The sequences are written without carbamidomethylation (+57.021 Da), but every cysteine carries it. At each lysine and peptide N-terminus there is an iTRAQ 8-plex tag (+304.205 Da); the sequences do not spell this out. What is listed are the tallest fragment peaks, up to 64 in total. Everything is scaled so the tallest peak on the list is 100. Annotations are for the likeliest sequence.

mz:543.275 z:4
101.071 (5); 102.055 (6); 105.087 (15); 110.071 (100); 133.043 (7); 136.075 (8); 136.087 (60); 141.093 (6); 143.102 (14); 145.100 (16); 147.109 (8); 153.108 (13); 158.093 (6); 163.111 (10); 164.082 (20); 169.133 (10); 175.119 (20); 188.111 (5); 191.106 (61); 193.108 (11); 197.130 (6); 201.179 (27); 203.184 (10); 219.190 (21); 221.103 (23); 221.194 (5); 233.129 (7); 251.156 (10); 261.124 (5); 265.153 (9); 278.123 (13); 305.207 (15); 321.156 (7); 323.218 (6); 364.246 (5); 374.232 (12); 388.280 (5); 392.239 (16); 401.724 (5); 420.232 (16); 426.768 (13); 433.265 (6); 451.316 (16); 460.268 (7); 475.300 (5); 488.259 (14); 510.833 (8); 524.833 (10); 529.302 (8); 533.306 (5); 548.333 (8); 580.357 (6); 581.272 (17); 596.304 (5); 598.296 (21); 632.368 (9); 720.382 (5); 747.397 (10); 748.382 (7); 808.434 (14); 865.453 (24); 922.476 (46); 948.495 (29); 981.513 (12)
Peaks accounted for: 110.071 (immonium H); 133.043 (immonium C(cam)); 158.093 (y1-NH3); 175.119 (y1); 265.153 (b2++); 364.246 (a1); 392.239 (b1); 529.302 (b2); 533.306 (y5); 632.368 (y6); 747.397 (y7); 981.513 (y9)
Possible peptides:
#1 SHLLNCCPHDVLSGTR, probability 90%
Modifications: only the fixed ones
Monoisotopic mass: 2169.0726 Da
Bonds covered: 7 of 15
Protein match: Luc7-like protein (LOC102172789, A0A8C2S693)
Residues: 277-292
Measured neutral mass: 2169.071 Da

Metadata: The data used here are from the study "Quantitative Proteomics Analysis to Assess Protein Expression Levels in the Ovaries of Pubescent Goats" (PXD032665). Sample species: Capra hircus. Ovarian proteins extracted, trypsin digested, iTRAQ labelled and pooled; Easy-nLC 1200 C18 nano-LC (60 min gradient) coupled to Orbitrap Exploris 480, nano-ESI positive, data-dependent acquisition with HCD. Experimental condition: strain: Anhui white goat; material: ovary; itraq mix: prepubertal and pubertal ovaries. Protein cleavage by trypsin.